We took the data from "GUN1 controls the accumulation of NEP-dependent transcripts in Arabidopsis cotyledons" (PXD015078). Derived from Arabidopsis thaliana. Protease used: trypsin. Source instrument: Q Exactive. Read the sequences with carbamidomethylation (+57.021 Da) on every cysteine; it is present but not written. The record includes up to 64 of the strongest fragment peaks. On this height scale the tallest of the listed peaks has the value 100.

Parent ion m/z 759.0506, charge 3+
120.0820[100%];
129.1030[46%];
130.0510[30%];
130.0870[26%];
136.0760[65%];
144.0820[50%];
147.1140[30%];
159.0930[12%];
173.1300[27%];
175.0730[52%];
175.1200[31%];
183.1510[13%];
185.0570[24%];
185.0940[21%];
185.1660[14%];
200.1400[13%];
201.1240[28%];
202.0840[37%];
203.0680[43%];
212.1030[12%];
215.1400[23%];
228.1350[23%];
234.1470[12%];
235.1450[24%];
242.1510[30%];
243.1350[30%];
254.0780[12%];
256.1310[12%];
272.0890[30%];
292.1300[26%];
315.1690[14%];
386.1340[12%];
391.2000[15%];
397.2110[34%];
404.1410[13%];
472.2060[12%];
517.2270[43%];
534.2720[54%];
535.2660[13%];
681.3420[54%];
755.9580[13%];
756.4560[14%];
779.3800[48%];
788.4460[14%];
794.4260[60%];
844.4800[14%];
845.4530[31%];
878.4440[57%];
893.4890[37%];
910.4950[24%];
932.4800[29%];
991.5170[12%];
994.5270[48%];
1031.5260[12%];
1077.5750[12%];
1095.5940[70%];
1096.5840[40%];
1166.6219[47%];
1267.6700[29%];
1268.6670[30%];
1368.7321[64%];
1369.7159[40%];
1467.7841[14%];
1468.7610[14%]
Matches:
1) DSSNLQYVTTATTVLFHYSK, confident, 99%
Calculated monoisotopic mass: 2274.1168 Da; Explained intensity: 65%; Residues the ladder does not order: D1-S2, S3-N4, Q6-Y7
Peaks accounted for: y1 147.1140, y2 234.1470, y3 397.2110, y4 534.2720, y5 681.3420, y6 794.4260, y7 893.4890, y8 994.5270, y9 1095.5940, y10 1166.6219, y11 1267.6700, y12 1368.7321, y13 1467.7841, b2 203.0680, b4 404.1410, b5 517.2270, y1-H2O 129.1030, y1-NH3 130.0870, y9-H2O 1077.5750, b2-H2O 185.0570, b3-H2O 272.0890, b4-H2O 386.1340, a2 175.0730, internal-VT-CO 173.1300, internal-NL-CO 200.1400, internal-VT 201.1240, internal-SN 202.0840, internal-NL 228.1350, internal-LQ 242.1510, internal-QY 292.1300, internal-SNL 315.1690, internal-QYV 391.2000, F immonium 120.0820, Y immonium 136.0760, y11 iso1 1268.6670